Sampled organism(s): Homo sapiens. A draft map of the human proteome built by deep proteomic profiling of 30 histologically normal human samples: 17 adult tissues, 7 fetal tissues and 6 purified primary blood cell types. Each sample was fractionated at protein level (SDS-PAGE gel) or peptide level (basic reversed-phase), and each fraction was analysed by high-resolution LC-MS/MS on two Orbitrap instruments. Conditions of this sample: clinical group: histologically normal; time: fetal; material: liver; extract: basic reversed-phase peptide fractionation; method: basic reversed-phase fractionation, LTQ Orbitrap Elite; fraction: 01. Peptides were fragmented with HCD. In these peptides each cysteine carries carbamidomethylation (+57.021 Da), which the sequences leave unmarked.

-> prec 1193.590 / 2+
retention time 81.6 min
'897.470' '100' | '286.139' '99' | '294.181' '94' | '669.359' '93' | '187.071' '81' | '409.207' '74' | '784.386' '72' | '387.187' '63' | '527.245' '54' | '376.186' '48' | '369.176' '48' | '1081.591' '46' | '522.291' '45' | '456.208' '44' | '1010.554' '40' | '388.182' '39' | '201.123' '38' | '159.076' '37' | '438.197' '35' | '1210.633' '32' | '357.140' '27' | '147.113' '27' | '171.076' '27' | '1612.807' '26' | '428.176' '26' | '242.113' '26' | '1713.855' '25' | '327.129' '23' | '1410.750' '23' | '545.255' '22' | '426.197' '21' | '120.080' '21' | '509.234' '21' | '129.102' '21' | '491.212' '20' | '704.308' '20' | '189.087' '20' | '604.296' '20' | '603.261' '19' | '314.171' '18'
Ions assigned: y1+ +K = 147.11 | y2+ +F = 294.18 | y3+ +D = 409.21 | y4+ +L = 522.29 | y5+ +F = 669.36 | y6+ +D = 784.39 | y7+ +L = 897.47 | y8+ +I = 1010.55 | y9+ +A = 1081.59 | y10+ +E = 1210.63 | y12+ +SL = 1410.75 | y14+ +SD = 1612.81 | y15+ +T = 1713.86 | b2+ +DA = 187.07 | b3+ +V = 286.14 | b4+ +T = 387.19 | b6+ +SA = 545.26 | y1-H2O+ = 129.10 | b4-H2O+ = 369.18 | b5-H2O+ = 456.21 | b6-H2O+ = 527.25 | a2+ = 159.08 | internal TS-H2O = 171.08 | internal TS = 189.09 | internal VT = 201.12 | internal LEA = 314.17 | internal LDF = 376.19 | internal TSAQ = 388.18 | internal DFLD = 491.21 | immonium F = 120.08
Best match: DAVTSAQTSDSLEAILDFLDFK (firm)
PTMs: none; Molecular formula: C105H164N24O39; Monoisotopic mass: 2385.1588 Da; Share of listed intensity explained: 85%; Bond coverage: 17 of 21; Neutral mass: 2385.165 Da; Order not shown by the fragments: D1-A2, S5-A6, S9-D10, S11-L12